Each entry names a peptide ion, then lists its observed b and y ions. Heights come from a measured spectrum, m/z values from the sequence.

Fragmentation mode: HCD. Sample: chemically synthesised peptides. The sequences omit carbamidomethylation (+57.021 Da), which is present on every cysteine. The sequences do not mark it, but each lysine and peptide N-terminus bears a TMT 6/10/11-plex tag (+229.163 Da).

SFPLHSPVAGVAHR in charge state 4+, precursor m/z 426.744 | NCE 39
<pre>
156.593 160 <y2++>;
175.119 749 <y1>;
192.111 70 <y3++>;
241.645 40 <y4++>;
270.156 30 <y5++>;
305.675 20 <y6++>;
312.178 340 <y2>;
317.202 300 <b1>;
383.215 919 <y3>;
406.237 430 <b5++>;
449.753 629 <b6++>;
464.271 889 <b2>;
482.283 150 <y4>;
498.279 410 <b7++>;
539.305 420 <y5>;
547.813 140 <b8++>;
561.323 150 <b3>;
583.332 30 <b9++>;
610.342 450 <y6>;
611.843 40 <b10++>;
674.407 999 <b4>;
709.410 110 <y7>;
806.463 110 <y8>;
811.466 120 <b5>;
893.495 50 <y9>;
898.498 110 <b6>
</pre>

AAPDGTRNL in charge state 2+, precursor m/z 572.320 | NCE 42
<pre>
132.102 20 <y1>;
246.145 50 <y2>;
301.207 609 <b1>;
372.244 799 <b2>;
386.701 30 <y7++>;
402.246 30 <y3>;
449.751 140 <b7++>;
469.297 50 <b3>;
503.294 20 <y4>;
506.772 40 <b8++>;
560.315 999 <y5>;
584.324 639 <b4>;
641.346 210 <b5>;
675.342 140 <y6>;
742.393 90 <b6>;
772.395 150 <y7>;
843.432 50 <y8>
</pre>

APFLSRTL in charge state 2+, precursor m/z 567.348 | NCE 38
<pre>
132.102 60 <y1>;
233.150 190 <y2>;
301.207 999 <b1>;
389.251 20 <y3>;
398.260 40 <b2>;
417.248 40 <y7++>;
451.276 340 <b6++>;
476.283 80 <y4>;
501.800 110 <b7++>;
545.328 629 <b3>;
589.367 70 <y5>;
658.413 340 <b4>;
736.435 60 <y6>;
745.445 140 <b5>;
833.488 829 <y7>
</pre>

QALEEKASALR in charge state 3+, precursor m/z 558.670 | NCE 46
<pre>
175.119 999 <y1>;
288.203 80 <y2>;
358.229 679 <b1>;
359.240 180 <y3>;
429.266 739 <b2>;
437.787 80 <y6++>;
446.272 170 <y4>;
502.309 50 <y7++>;
517.309 170 <y5>;
542.350 400 <b3>;
566.830 30 <y8++>;
579.350 320 <b6++>;
614.869 170 <b7++>;
623.372 50 <y9++>;
658.385 240 <b8++>;
658.890 320 <y10++>;
671.393 450 <b4>;
693.903 30 <b9++>;
750.445 80 <b10++>;
800.435 290 <b5>;
874.567 60 <y6>;
1003.610 100 <y7>;
1132.652 100 <y8>;
1228.730 40 <b7>;
1245.736 50 <y9>;
1316.774 100 <y10>
</pre>

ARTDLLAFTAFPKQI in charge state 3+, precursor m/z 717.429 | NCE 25
<pre>
337.195 160 <b4++>;
357.739 230 <y4++>;
393.737 30 <b5++>;
431.273 150 <y5++>;
450.279 30 <b6++>;
466.792 40 <y6++>;
485.798 140 <b7++>;
517.316 20 <y7++>;
559.332 180 <b8++>;
609.856 250 <b9++>;
617.418 20 <y3>;
645.374 779 <b10++>;
714.471 849 <y4>;
718.909 999 <b11++>;
861.540 190 <y5>;
932.577 100 <y6>;
946.064 40 <b13++>;
970.588 30 <b7>;
1033.624 50 <y7>;
1289.741 30 <b10>
</pre>

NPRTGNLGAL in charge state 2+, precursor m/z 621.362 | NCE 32
<pre>
132.102 200 <y1>;
203.139 220 <y2>;
260.160 70 <y3>;
344.213 709 <b1>;
373.245 50 <y4>;
378.222 30 <b5++>;
435.243 160 <b6++>;
491.785 200 <b7++>;
520.296 579 <b8++>;
555.815 999 <b9++>;
597.367 40 <b3>;
801.458 20 <y8>;
869.479 40 <b6>;
898.510 480 <y9>;
982.563 40 <b7>;
1039.585 60 <b8>
</pre>

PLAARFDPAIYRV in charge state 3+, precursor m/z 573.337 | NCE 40
<pre>
274.187 20 <y2>;
359.716 20 <y6++>;
369.745 110 <b5++>;
437.251 30 <y3>;
440.307 80 <b2>;
443.279 10 <b6++>;
500.793 999 <b7++>;
511.344 150 <b3>;
549.319 30 <b8++>;
550.335 30 <y4>;
582.381 80 <b4>;
584.837 120 <b9++>;
621.372 40 <y5>;
641.379 60 <b10++>;
718.425 579 <y6>;
722.911 30 <b11++>;
980.520 10 <y8>;
1168.668 10 <b9>
</pre>

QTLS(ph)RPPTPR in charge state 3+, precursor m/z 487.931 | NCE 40
<pre>
175.119 290 <y1>;
235.640 40 <y4++>;
272.172 140 <y2>;
284.166 220 <y5++>;
358.229 250 <b1>;
362.217 50 <y6++>;
373.219 50 <y3>;
459.276 320 <b2>;
470.272 400 <y4>;
567.325 999 <y5>;
572.361 70 <b3>
</pre>

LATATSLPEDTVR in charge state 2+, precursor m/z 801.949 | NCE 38
<pre>
175.119 569 <y1>;
274.187 100 <y2>;
343.254 679 <b1>;
375.235 999 <y3>;
414.291 390 <b2>;
490.262 240 <y4>;
515.339 250 <b3>;
586.376 180 <b4>;
619.305 10 <y5>;
687.424 150 <b5>;
716.357 180 <y6>;
774.456 280 <b6>;
829.441 50 <y7>;
887.540 190 <b7>;
916.473 70 <y8>;
1017.521 80 <y9>;
1088.558 90 <y10>;
1113.635 20 <b9>;
1189.606 120 <y11>;
1228.662 50 <b10>;
1260.643 180 <y12>;
1329.710 20 <b11>
</pre>

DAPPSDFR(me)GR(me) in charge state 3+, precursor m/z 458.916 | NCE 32
<pre>
189.135 20 <y1>;
246.156 20 <y2>;
282.174 999 <y4++>;
339.688 10 <y5++>;
345.197 60 <b1>;
416.234 180 <b2>;
480.257 50 <y8++>;
513.287 30 <b3>;
515.775 110 <y9++>;
812.399 200 <b6>
</pre>

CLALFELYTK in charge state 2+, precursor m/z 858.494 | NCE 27
<pre>
376.276 609 <y1>;
390.201 689 <b1>;
477.323 579 <y2>;
503.285 569 <b2>;
574.322 859 <b3>;
640.387 619 <y3>;
687.406 999 <b4>;
753.471 659 <y4>;
834.474 430 <b5>;
882.513 559 <y5>;
963.517 679 <b6>;
1029.582 639 <y6>;
1076.601 420 <b7>;
1142.666 500 <y7>;
1213.703 360 <y8>;
1326.787 310 <y9>
</pre>